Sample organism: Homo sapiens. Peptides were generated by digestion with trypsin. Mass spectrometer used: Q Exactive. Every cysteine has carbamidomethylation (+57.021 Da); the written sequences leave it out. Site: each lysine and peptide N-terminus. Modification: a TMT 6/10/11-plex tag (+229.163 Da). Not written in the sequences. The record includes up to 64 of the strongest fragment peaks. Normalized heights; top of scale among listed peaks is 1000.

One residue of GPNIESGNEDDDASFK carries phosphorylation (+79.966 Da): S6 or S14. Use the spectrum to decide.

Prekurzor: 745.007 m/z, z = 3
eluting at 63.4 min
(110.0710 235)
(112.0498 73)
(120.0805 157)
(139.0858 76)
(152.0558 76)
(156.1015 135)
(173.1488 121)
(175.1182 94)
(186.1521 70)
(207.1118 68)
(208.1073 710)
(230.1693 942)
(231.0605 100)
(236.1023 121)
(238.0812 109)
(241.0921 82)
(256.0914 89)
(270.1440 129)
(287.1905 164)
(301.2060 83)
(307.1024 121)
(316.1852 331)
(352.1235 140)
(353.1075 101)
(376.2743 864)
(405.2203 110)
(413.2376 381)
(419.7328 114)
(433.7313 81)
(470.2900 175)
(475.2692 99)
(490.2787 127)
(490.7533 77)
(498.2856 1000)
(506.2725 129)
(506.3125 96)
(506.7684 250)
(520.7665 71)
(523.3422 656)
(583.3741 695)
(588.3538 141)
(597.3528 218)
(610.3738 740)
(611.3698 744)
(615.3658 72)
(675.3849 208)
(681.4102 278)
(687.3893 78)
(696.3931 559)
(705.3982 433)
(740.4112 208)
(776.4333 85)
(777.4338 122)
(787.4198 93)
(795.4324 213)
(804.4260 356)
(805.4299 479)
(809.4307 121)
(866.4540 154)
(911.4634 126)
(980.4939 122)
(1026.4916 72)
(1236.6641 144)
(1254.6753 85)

Position of the modification: S6. Written out: GPNIES(ph)GNEDDDASFK. The assignment to S6 agrees with y3 at 610.3738, y4 at 681.4102 and y6 at 911.4634, while the assignment to S14 does not.

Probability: 0.99
Matched peaks:
376.2743	y1
523.3422	y2
610.3738	y3
681.4102	y4
911.4634	y6
1026.4916	y7
287.1905	b1
498.2856	b3
611.3698	b4
740.4112	b5
506.3125	y2-NH3
809.4307	b6-H3PO4
866.4540	b7-H3PO4
980.4939	b8-H3PO4
470.2900	a3
583.3741	a4
120.0805	immonium F
230.1693	intact tag